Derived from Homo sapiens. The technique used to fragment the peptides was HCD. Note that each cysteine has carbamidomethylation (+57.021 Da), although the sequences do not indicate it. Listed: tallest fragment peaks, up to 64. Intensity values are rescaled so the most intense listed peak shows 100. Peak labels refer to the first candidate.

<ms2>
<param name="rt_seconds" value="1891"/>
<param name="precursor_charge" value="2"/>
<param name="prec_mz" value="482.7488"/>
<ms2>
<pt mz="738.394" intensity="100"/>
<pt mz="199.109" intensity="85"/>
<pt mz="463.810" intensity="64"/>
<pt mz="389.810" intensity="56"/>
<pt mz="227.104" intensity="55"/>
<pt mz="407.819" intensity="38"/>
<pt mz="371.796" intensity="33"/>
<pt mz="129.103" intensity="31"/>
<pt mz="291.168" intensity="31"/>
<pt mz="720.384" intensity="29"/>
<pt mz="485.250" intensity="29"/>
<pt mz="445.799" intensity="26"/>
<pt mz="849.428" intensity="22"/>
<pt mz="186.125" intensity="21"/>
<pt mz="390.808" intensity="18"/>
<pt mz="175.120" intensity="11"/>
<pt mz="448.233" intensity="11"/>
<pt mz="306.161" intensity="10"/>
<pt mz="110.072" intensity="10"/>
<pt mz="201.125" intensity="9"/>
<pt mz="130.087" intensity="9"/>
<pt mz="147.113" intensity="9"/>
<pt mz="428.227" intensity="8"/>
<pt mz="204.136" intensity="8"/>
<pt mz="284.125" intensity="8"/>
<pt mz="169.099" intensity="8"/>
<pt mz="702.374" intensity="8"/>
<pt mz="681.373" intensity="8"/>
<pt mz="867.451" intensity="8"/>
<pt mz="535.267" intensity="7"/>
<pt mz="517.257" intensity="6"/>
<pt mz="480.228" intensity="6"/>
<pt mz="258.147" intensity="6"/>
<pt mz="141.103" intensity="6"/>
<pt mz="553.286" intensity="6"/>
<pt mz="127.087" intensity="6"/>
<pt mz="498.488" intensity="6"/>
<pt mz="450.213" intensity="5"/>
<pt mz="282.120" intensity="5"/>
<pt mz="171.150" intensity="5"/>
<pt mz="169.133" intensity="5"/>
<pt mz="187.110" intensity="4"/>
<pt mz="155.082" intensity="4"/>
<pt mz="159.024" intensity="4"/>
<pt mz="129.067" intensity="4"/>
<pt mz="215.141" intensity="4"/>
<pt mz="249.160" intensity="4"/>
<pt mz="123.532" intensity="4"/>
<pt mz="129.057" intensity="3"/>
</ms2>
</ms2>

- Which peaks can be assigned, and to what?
  147.113: y1, 204.136: y2, 291.168: y3, 428.227: y4, 485.250: y5, 681.373: y7, 738.394: y8, 227.104: b2, 284.125: b3, 129.103: y1-H2O, 130.087: y1-NH3, 186.125: y2-H2O, 187.110: y2-NH3, 720.384: y8-H2O, 849.428: y9-H2O, 199.109: a2, 127.087: int. GP-CO, 155.082: int. GP, 282.120: int. GHS, 535.267: int. PVGHSG, 110.072: imm. H

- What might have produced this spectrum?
  PEGPVGHSGK (99%)

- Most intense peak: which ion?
  Ion y8 is the peak at m/z 738.394: the last 8 residues (GPVGHSGK), charge 1+.